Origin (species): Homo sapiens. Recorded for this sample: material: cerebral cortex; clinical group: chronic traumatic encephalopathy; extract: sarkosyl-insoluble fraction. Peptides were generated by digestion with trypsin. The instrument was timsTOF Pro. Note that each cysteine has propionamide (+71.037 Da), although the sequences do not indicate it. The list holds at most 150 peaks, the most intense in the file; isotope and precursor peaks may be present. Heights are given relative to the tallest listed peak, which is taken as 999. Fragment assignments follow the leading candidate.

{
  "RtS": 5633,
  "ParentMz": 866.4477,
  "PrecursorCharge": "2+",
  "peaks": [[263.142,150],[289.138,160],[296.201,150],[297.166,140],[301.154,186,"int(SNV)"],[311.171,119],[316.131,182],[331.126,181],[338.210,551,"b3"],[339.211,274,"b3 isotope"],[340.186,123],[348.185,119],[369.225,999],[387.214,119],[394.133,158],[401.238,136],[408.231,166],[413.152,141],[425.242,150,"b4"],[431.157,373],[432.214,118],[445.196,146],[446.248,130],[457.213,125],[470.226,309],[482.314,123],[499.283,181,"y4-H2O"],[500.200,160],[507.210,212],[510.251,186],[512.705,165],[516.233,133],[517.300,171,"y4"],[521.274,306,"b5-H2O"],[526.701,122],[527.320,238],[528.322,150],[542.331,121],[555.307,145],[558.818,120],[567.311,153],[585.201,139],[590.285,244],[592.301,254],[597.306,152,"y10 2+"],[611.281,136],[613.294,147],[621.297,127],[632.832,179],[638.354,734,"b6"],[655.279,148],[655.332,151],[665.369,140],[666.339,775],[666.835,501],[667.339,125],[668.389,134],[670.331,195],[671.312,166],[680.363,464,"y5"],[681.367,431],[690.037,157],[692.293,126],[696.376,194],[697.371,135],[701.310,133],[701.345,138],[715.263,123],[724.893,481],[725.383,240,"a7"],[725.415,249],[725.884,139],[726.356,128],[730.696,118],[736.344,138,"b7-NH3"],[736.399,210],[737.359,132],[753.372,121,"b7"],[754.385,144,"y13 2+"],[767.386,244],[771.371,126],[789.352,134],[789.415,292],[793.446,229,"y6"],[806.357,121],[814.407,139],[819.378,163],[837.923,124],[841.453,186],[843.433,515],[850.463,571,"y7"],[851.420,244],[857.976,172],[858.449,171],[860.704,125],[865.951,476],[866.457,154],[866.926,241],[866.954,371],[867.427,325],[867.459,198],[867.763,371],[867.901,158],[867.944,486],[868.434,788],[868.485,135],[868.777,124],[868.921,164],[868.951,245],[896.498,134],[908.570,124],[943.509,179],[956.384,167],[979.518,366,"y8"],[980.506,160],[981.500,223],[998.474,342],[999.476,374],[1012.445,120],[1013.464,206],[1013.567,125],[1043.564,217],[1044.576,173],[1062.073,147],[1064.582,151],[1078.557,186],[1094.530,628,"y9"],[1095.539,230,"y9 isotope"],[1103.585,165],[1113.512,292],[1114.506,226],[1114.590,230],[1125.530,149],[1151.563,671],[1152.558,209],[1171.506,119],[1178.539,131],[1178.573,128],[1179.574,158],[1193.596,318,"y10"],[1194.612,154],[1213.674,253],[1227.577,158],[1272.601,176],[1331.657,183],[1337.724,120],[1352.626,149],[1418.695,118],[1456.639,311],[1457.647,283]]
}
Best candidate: (-18.01)-ELLSNVDEGIYQLEK
Probability correct: 75%
Precursor neutral mass: 1730.881 Da